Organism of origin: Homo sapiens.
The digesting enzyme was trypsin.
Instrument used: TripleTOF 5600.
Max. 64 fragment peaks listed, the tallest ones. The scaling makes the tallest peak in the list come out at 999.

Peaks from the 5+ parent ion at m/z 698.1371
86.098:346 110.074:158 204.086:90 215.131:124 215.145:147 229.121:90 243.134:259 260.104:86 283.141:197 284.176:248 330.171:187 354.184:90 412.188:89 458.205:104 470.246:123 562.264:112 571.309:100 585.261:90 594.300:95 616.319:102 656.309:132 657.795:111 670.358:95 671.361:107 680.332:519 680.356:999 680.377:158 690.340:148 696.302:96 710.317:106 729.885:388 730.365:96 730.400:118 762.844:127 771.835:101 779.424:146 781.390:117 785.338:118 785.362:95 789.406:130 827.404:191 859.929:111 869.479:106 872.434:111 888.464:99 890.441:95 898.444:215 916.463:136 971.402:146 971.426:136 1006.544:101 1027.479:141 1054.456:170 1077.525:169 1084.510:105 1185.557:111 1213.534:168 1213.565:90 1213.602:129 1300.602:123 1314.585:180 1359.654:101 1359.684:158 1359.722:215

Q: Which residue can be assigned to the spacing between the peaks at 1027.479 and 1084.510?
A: Between the peaks lies a gap of 57.031, matching glycine (G), for which the residue mass is 57.021.

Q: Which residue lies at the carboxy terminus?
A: That is lysine (K).

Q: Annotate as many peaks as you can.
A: 284.176: y_2, 470.246: y_3, 571.309: y_4, 670.358: y_5, 869.479: y_7, 1006.544: y_8, 1359.684: y_12, 680.356: y_12^2, 729.885: y_13^2, 779.424: y_14^2, 916.463: y_16^2, 243.134: b_2, 330.171: b_3, 827.404: b_8, 898.444: b_9, 1027.479: b_10, 1084.510: b_11, 1213.534: b_12, 1314.585: b_13, 657.795: b_13^2, 771.835: b_15^2, 781.390: y_6-NH3, 594.300: y_10-H2O^2, 671.361: y_12-H2O^2, 710.317: b_7-H2O, 762.844: b_15-H2O^2, 1300.602: b_25-H2O^2, 215.145: a_2, 872.434: p^4, 229.121: int. LD, 283.141: int. PGQ, 86.098: imm L/I, 110.074: imm H

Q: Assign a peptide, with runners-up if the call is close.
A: IESSSSHVAEGETLDLNC(+57.02)VVPGQAHAQVTWHK (very high)